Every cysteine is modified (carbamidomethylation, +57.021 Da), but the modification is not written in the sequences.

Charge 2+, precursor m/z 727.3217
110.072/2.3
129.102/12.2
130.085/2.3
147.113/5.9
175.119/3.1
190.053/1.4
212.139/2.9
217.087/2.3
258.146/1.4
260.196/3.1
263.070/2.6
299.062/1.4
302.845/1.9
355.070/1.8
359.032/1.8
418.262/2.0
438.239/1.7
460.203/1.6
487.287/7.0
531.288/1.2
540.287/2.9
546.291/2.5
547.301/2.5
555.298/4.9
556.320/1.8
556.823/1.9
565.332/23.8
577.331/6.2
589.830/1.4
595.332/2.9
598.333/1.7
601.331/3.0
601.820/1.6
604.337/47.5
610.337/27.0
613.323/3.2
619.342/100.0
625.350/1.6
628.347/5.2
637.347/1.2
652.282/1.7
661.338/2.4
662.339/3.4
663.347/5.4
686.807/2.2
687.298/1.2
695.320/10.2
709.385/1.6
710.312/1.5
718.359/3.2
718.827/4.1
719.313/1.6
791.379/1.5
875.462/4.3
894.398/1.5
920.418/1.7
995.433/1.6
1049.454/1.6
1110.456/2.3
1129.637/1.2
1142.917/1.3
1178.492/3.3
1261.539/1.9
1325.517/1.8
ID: KM[Oxidation]EEEEDESALK
Probability correct: 90%
Formula: C58H96N14O27S
Calculated monoisotopic mass: 1452.6290 Da
Backbone bonds with an ion: 10 of 11
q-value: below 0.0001
Protein match: DNA replication licensing factor MCM6 (Mcm6, P97311)
Position in protein: 733-744
Taxon: Mus musculus
Neutral mass: 1452.629 Da
Peak annotations:
ion	m/z
y1-H2O	129.102
y1-NH3	130.085
y1	147.113
b2-CH4SO	212.139
y2	260.196
y4	418.262
y5	547.301
y6	662.339
parent-CH4SO++	695.320
y7	791.379
y8	920.418
y9	1049.454
y10	1178.492
y11-CH4SO	1261.539
y11	1325.517

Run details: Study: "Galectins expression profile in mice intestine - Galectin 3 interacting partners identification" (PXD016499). Taxon: Mus musculus. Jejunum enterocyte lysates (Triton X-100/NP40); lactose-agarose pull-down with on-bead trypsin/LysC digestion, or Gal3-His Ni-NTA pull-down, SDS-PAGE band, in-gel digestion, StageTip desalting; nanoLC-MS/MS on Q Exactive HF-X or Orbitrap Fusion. Sample details: strain: C57BL/6; material: jejunum enterocytes. The sample was digested using trypsin. Ion dissociation was performed by HCD.